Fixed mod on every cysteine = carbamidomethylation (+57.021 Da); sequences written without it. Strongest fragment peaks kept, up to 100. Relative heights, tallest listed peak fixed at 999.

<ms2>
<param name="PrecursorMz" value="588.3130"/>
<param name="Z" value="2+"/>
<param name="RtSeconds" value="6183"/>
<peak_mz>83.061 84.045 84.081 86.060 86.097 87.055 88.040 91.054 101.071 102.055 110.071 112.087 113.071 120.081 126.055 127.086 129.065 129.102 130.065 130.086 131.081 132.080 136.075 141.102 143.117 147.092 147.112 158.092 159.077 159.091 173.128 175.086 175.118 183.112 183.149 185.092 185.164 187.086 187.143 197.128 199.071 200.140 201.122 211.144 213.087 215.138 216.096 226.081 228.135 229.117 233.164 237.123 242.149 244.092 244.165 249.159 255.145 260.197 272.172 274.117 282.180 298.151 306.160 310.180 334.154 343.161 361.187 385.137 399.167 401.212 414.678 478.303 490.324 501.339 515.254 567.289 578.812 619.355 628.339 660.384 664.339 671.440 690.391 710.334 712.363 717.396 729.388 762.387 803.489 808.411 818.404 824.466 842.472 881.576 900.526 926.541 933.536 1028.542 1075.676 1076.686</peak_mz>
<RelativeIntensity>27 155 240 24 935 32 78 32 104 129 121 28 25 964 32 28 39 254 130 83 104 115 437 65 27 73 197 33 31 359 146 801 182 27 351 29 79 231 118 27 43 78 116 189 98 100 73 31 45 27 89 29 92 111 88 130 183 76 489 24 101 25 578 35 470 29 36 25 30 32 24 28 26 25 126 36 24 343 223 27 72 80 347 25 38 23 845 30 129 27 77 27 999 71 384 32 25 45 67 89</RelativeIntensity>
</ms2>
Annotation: {"y1 +R": 175.12, "y2 +P": 272.17, "y3 +E": 401.21, "y4 +N": 515.25, "y5 +I": 628.34, "y6 +T": 729.39, "y7 +I": 842.47, "y8 +W": 1028.54, "b2 +FW": 334.15, "y1-NH3": 158.09, "y2-NH3": 255.15, "y6-NH3": 712.36, "y7-H2O": 824.47, "a2": 306.16, "internal-IT-CO": 187.14, "internal-IT-H2O": 197.13, "internal-IN-CO": 200.14, "internal-IT": 215.14, "internal-NE-CO": 216.10, "internal-NE-H2O": 226.08, "internal-IN": 228.14, "internal-NE": 244.09, "Imm-E-H2O": 84.05, "Imm-L/I": 86.10, "Imm-N": 87.06, "Imm-E": 102.06, "Imm-R-NH3": 112.09, "Imm-F": 120.08, "Imm-W": 159.09}
Suggested sequence: FWITINEPR
Confidence: 0.50
Other contenders: FWITLNEPR - 0.50
The I/L forms fit the peaks equally well.

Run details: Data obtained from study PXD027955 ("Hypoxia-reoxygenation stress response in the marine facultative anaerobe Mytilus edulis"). The sample under study is from Mytilus edulis. The sample: material: digestive gland mitochondria; extract: phosphoprotein enrichment; treatment: normoxic control. Enzyme: trypsin. The measurements were made on Q Exactive.